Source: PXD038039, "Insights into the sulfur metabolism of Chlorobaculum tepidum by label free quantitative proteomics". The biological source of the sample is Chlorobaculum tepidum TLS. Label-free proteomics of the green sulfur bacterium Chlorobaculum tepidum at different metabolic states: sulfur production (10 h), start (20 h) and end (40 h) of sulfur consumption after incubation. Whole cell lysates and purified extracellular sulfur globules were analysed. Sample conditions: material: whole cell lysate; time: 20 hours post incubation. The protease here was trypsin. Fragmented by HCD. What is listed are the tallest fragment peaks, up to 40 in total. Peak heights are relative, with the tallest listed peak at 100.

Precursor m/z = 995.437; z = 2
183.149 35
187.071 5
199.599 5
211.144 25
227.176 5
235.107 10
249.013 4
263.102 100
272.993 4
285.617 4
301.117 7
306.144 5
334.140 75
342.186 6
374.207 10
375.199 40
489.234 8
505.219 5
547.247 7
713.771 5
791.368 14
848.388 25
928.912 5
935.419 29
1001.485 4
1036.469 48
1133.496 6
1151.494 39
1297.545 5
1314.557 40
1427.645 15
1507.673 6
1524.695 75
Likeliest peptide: FDAMPLYDTSGPFGDAER isolated at M+1
Conf.: strong, 90%
Close rivals: n/a
Modifications: none
Bonds covered: 12 of 17
Neutral mass: 1988.859 Da (M+1 peak)
Interpreted peaks:
mz,ion
263.102,b2
1524.695,y14
334.140,b3
1036.469,y10
375.199,y3
1314.557,y12
1151.494,y11
183.149,int. PL-CO
935.419,y9
848.388,y8
211.144,int. PL
1427.645,y13
791.368,y7
374.207,int. PLY
235.107,a2
489.234,int. PLYD
547.247,y5
342.186,int. MPL
1507.673,y14-NH3
306.144,a3
187.071,int. DA